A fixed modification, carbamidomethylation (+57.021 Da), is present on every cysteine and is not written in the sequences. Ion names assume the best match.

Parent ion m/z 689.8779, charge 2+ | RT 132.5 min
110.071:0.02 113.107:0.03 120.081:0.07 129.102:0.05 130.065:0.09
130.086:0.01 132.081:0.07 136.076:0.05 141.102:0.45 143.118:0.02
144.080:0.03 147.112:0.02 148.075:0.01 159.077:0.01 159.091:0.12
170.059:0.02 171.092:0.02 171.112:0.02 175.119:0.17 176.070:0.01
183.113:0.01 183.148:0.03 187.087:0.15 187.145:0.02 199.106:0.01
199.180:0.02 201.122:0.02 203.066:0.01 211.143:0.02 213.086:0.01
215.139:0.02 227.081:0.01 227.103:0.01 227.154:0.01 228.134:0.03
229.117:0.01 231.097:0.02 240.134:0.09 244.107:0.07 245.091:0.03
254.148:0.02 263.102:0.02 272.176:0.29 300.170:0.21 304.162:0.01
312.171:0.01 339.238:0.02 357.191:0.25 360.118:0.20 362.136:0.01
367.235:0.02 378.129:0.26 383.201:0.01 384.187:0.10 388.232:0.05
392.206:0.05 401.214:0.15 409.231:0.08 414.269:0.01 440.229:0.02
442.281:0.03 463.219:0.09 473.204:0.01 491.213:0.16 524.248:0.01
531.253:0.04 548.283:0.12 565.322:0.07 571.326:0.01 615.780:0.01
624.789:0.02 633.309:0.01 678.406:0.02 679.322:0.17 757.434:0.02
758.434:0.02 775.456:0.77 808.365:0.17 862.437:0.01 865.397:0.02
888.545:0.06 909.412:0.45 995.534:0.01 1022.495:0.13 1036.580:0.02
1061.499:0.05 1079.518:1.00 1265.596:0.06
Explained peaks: 110.071 is H immonium, 120.081 is F immonium, 148.075 is a1, 175.119 is y1, 176.070 is b1, 245.091 is b2-H2O, 254.148 is int(GVP), 263.102 is b2, 360.118 is b3-H2O, 367.235 is int(PIGV), 378.129 is b3, 388.232 is y7++, 392.206 is y3-NH3, 409.231 is y3, 463.219 is a4, 473.204 is b4-H2O, 491.213 is b4, 565.322 is y5, 678.406 is y6, 758.434 is y7-NH3, 775.456 is y7, 888.545 is y8
Matches:
  (fo)-FSDLIPIGVPHR (toss-up, 55%)
  FS(fo)DLIPIGVPHR (long shot, 35%)
The site of the modification is ambiguous.
Observed mass: 1377.741 Da

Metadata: The analysed material came from Mus musculus. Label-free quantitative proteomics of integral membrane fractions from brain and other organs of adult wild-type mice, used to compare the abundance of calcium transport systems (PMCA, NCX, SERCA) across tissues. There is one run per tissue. The sample: genotype: wild type; material: intestine; extract: integral membrane fraction (carbonate-extracted); time: adult. Enzymatic digestion was performed using trypsin.